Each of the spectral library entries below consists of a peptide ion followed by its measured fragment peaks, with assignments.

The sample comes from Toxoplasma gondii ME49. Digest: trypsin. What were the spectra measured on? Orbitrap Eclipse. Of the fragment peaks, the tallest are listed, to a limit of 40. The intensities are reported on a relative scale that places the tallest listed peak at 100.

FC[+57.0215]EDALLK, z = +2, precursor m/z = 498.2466
84.044|4.6 (E-H2O immonium)
84.080|19.5 (K-NH3 immonium)
86.096|51.2 (L/I immonium)
102.055|4.6 (E immonium)
110.071|8.8
120.081|100.0 (F immonium)
129.102|23.2 (y1-H2O)
130.086|8.4 (y1-NH3)
136.075|7.2
143.118|5.9
147.113|16.8 (y1)
165.102|28.1
173.092|18.2
175.119|10.9
185.165|13.1
191.118|7.0
213.160|20.0
260.197|13.9 (y2)
286.177|5.0
308.107|6.7 (b2)
316.113|5.5 (int EDA)
402.246|10.3
405.112|5.0
424.713|6.9 (y7^2+)
429.190|5.1
429.247|8.3
444.317|9.5 (y4)
476.143|9.6 (int C[+57.0215]EDA)
516.280|5.5
557.307|6.2
559.348|5.4 (y5)
578.308|6.3
588.290|7.5
606.298|10.1
629.370|4.6
670.383|9.3 (y6-H2O)
686.394|7.7
688.387|31.9 (y6)
773.427|8.3
848.419|35.9 (y7)
Confidence: 0.99

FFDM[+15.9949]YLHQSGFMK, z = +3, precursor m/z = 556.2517
103.054|1.7
104.053|2.6 (M immonium)
110.071|3.0 (H immonium)
120.081|100.0 (F immonium)
129.102|10.5 (y1-H2O)
130.086|6.1 (y1-NH3)
136.075|5.2 (Y immonium)
147.113|10.9 (y1)
182.045|3.8
263.069|7.0 (int DM[+15.9949])
263.099|2.2
267.149|26.9 (a2)
278.153|6.5 (y2)
283.110|2.5
295.146|3.3 (b2)
361.219|2.5
410.136|3.3 (int FDM[+15.9949])
417.701|5.5 (y7^2+)
426.135|7.3 (int DM[+15.9949]Y)
482.243|4.8 (y4)
511.245|2.8
569.277|6.4 (y5)
597.292|4.3 (y10-CH4SO^2+)
629.295|8.8 (y10^2+)
654.809|17.1 (y11-CH4SO^2+)
680.310|5.1 (y6-NH3)
686.286|2.5 (b11-H2O^2+)
686.807|16.2 (y11^2+)
697.337|8.5 (y6)
728.341|10.8 (y12-CH4SO^2+)
760.343|8.7 (y12^2+)
766.353|3.4
834.394|24.6 (y7)
863.410|3.6
864.396|3.1
947.477|6.9 (y8)
1031.472|2.5
1095.464|5.5
1110.560|4.2 (y9)
1242.525|3.2 (b10)
Confidence: 0.99

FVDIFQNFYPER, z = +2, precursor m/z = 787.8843
120.080|54.0 (F immonium)
136.075|33.8 (Y immonium)
159.091|35.6
175.119|31.5 (y1)
181.499|14.8
201.123|15.9
213.087|13.5
219.149|45.4 (a2)
247.144|16.6 (b2)
326.171|11.4
362.171|64.1 (b3)
401.215|33.7 (y3)
529.345|11.0
564.277|21.8 (y4)
617.289|65.8
711.346|14.2 (y5)
825.391|33.3 (y6)
829.466|17.2
830.470|19.0
936.428|10.9 (y7-NH3)
942.547|11.7
943.547|12.5
953.449|55.1 (y7)
959.459|30.3
960.478|11.2
980.455|12.4
981.453|15.1
1066.493|11.4
1067.485|28.1
1068.492|29.7
1100.517|100.0 (y8)
1103.560|15.9
1145.543|22.4
1213.593|29.1 (y9)
1216.631|12.1
1230.553|21.5
1231.555|35.8
1328.631|85.7 (y10)
1344.641|14.0
1415.783|15.6
Confidence: 0.99

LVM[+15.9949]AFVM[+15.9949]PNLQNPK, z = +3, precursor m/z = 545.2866
120.081|11.3 (F immonium)
129.102|11.8 (y1-H2O)
136.077|7.1
185.165|23.2 (a2)
199.180|62.3
203.120|9.3
212.103|10.0
213.159|13.5 (b2)
226.155|6.8 (y2-H2O)
227.175|50.6
244.166|11.6 (y2)
261.091|7.8
317.173|15.8
340.161|7.6 (int QNP)
358.209|16.2 (y3)
405.726|9.1 (y7^2+)
408.227|13.1
431.234|9.7 (b4)
447.250|8.3
461.238|10.0
465.220|8.2 (int VM[+15.9949]AF)
567.291|7.0 (int PNLQN)
578.303|24.2 (b5)
599.352|12.1 (y5)
631.342|36.1
633.340|89.7
647.349|7.2
677.369|18.8 (b6)
679.357|7.6
705.891|6.8
713.399|7.3 (y6)
730.405|19.4
731.414|25.1
732.417|25.3
810.448|59.5 (y7)
862.455|36.4
863.454|100.0
877.436|8.2
976.540|23.8
1104.459|7.8
Confidence: 0.99